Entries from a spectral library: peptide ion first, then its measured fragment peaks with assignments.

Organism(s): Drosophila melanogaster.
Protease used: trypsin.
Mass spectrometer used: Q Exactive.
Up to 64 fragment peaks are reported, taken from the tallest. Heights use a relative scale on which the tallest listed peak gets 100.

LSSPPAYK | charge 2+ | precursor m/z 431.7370
102.055|3; 110.072|13; 125.107|5; 125.525|3; 129.102|36 = y1-H2O; 130.087|19 = y1-NH3; 136.075|14 = imm Y; 139.087|13;
147.113|26 = y1; 147.124|3; 156.078|3; 156.120|3; 157.098|12 = internal-SP-CO; 157.133|3; 160.843|3; 167.082|8 = internal-SP-H2O;
169.097|14 = internal-PA; 171.076|4; 173.128|36 = a2; 175.119|16; 180.102|12; 183.112|12 = b2-H2O; 185.093|10 = internal-SP; 197.130|4;
201.123|28 = b2; 202.935|3; 203.119|3; 208.953|13; 210.950|3; 218.150|5; 258.146|4; 264.134|11;
266.145|4; 270.144|7 = b3-H2O; 288.664|2; 309.228|13; 310.175|12 = y2; 322.674|12 = y6-H2O 2+; 323.176|35; 335.146|4;
348.159|4; 381.213|4 = y3; 391.233|5; 418.240|9; 423.227|7 = precursor-NH3 2+; 445.286|5; 447.224|12; 478.264|51 = y4;
517.249|5; 557.313|7; 575.319|100 = y5; 603.350|9; 644.379|6; 645.344|5; 662.350|47 = y6; 749.383|30 = y7;
750.385|61; 760.371|9
Match confidence: 99%